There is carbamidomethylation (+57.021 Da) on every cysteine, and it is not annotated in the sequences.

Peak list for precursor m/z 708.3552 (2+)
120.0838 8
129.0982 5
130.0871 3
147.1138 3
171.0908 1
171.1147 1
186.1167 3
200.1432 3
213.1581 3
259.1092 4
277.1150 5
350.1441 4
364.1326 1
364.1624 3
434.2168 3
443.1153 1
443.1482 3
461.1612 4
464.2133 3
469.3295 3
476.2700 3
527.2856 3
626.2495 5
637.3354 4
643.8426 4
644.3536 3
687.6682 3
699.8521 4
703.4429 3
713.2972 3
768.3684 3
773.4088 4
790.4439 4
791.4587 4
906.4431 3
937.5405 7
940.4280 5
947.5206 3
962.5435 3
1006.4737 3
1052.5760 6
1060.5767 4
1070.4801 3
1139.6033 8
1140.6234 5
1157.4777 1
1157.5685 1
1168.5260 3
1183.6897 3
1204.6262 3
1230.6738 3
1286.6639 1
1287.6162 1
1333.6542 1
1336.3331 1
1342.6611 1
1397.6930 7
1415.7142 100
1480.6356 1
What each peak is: 147.1138 (y1); 476.2700 (y4); 703.4429 (y6); 937.5405 (y8); 1052.5760 (y9); 1139.6033 (y10); 1286.6639 (y11); 643.8426 (y11^2); 277.1150 (b2); 626.2495 (b5); 940.4280 (b8); 130.0871 (y1-NH3); 259.1092 (b2-H2O); 461.1612 (b4-H2O); 699.8521 (prec-NH3^2); 1415.7142 (prec); 120.0838 (immonium F)
Shortlist:
#1 (ac)-SFSDFSKVESIK (99%)
Mods: acetylation on the N-terminus; Precursor error: -1.5 ppm; Intensity explained: 60%; Cleavages seen: 8 of 11; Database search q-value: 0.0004; Neutral mass: 1414.696 Da

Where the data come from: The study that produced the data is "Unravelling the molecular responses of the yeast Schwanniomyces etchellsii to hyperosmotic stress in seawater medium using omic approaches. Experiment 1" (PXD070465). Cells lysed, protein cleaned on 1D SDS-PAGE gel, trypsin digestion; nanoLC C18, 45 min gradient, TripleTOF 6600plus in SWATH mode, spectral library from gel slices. Experimental condition: organism: Schwanniomyces etchellsii; strain: CECT 11406; material: yeast cells. The protein sample was treated with trypsin for digestion. The instrument was TripleTOF 6600+.